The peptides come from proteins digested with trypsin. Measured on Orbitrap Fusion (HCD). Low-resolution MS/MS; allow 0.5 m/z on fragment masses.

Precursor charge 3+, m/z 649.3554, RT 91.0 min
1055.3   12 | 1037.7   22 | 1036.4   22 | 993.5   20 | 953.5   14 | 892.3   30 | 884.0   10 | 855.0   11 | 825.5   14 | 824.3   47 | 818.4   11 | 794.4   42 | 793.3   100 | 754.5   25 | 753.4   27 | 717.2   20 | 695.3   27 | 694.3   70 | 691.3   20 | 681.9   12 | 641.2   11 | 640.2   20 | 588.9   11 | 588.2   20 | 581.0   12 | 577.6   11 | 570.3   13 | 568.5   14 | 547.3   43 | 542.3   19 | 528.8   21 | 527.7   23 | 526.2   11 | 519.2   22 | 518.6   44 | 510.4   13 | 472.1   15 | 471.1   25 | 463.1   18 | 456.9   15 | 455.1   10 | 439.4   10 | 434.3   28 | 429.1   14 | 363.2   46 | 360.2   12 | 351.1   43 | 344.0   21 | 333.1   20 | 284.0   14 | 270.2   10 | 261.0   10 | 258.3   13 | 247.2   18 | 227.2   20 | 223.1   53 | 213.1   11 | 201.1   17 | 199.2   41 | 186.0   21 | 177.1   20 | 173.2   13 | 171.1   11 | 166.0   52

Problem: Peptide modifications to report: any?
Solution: The answer is no.

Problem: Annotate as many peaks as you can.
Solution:
171.1	b2
363.2	y3
434.3	y4
527.7	b10++
547.3	y5
577.6	b11++
640.2	b6
641.2	b6 iso1
694.3	y6
695.3	y6 iso1
753.4	b7
793.3	y7
794.4	y7 iso1
824.3	y15++ or b8
892.3	y8
953.5	b9
993.5	y9

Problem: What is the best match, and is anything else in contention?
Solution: LGKPEDIAETVVFLASEK
Probability correct: 99%

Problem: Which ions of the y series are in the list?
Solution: y3, y4, y5, y6, y7, y8 and y9.

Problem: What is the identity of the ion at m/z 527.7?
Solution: m/z 527.7: b10++, the first 10 residues (LGKPEDIAET), charge 2+.